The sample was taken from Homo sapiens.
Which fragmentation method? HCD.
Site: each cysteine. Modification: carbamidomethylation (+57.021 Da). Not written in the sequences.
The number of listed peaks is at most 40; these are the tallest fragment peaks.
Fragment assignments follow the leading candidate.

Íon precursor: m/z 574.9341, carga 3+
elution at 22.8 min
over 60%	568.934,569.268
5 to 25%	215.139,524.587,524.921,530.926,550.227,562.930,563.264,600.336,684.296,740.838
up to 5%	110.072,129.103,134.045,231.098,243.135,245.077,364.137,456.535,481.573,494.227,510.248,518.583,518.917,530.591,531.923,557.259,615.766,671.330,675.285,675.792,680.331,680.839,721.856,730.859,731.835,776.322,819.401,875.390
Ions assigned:
- y1, 134.045
- y3, 364.137
- y10^2, 615.766
- y11^2, 684.296
- y11^3, 456.535
- y12^2, 740.838
- y12^3, 494.227
- y13^3, 531.923
- b2, 243.135
- b11^2, 680.331
- b12^2, 730.859
- y2-18, 245.077
- y9-17^2, 550.227
- y11-18^2, 675.285
- y12-18^2, 731.835
- b7-18, 819.401
- b11-18^2, 671.330
- b12-18^2, 721.856
- a2, 215.139
- parent-18^3, 568.934
- TE internal, 231.098
- imm H, 110.072
- parent-18^3 13C, 569.268
- y11-18^2 13C, 675.792
- b11^2 13C, 680.839
ID: EILHNTEKEQHTED (prob. 90%)
Mods: none
Molecular formula: C71H111N21O29
Theoretical neutral mass: 1721.7857 Da
Matched intensity: 75%
Source protein: Leucine-rich repeat flightless-interacting protein 1 (LRRFIP1, Q32MZ4)
Taxon: Homo sapiens